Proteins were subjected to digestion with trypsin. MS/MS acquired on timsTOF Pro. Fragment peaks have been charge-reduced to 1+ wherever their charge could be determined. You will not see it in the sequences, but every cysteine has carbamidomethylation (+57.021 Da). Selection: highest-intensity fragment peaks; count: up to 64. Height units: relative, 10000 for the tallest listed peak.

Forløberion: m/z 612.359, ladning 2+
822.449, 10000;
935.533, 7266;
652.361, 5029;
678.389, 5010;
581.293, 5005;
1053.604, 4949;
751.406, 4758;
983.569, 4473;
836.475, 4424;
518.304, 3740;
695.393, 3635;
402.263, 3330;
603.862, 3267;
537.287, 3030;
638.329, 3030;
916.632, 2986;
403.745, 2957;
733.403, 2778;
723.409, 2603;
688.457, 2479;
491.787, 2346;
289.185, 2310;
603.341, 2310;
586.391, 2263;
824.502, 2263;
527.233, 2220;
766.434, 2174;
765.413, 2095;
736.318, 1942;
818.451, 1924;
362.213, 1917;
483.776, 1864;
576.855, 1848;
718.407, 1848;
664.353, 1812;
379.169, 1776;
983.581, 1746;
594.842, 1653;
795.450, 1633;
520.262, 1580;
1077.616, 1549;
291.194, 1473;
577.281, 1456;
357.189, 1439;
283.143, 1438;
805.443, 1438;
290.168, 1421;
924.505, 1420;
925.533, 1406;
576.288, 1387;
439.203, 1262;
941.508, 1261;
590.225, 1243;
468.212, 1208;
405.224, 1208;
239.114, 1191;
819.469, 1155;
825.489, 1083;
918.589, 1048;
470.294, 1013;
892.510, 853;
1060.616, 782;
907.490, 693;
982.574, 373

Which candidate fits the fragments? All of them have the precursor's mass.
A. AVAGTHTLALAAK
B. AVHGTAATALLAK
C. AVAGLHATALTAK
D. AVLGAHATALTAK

Option: A; peptide: AVAGTHTLALAAK. The b and y ion matches total 13 for A, 3 for B, 5 for C and 2 for D.

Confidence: near certain, 99%
Peak labels: y3 289.185, y6 586.391, y8 824.502, y9 925.533, y10 982.574, y10^2 491.787, y11 1053.604, b6 537.287, b7 638.329, b8 751.406, b9 822.449, b10 935.533, b12 1077.616, y8-18^2 403.745, y11-18^2 518.304, b8-18 733.403